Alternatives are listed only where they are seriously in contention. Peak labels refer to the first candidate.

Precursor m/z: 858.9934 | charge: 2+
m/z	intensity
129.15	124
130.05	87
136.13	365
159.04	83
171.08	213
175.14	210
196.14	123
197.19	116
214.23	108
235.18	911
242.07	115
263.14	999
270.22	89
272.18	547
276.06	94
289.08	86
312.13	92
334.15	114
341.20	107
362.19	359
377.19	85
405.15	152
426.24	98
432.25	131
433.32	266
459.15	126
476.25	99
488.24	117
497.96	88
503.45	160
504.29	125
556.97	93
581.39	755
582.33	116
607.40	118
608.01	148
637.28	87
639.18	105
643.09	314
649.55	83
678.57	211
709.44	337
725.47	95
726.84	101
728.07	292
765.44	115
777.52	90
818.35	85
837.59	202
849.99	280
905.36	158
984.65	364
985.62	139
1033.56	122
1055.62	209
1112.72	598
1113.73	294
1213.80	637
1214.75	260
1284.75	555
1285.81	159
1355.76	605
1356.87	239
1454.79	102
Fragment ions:
175.14 y1
272.18 y2
581.39 y5
709.44 y6
837.59 y7
984.65 y8
1055.62 y9
1112.72 y10
556.97 y10++
1213.80 y11
607.40 y11++
1284.75 y12
643.09 y12++
1355.76 y13
678.57 y13++
1454.79 y14
728.07 y14++
777.52 y15++
263.14 b2
362.19 b3
433.32 b4
504.29 b5
235.18 a2
334.15 a3
476.25 a5
849.99 precursor-H2O++
582.33 y5 M+1
985.62 y8 M+1
1113.73 y10 M+1
1214.75 y11 M+1
1285.81 y12 M+1
1356.87 y13 M+1
Best candidate: YVVAATGAFQKPVIPR (0.99)
Elemental formula: C81H129N21O20
Explained intensity: 73%
Neutral mass: 1715.972 Da

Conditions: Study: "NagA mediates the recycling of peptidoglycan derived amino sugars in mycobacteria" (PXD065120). The sample analysed here came from Mycolicibacterium smegmatis. Conditions of this sample: material: whole cells; medium: Middlebrook 7H9; time: mid-exponential phase (OD600 0.8); genotype: nagA deletion mutant. Digestion: trypsin. Acquisition was done on Orbitrap Fusion. Fragment m/z values are accurate only to about 0.5.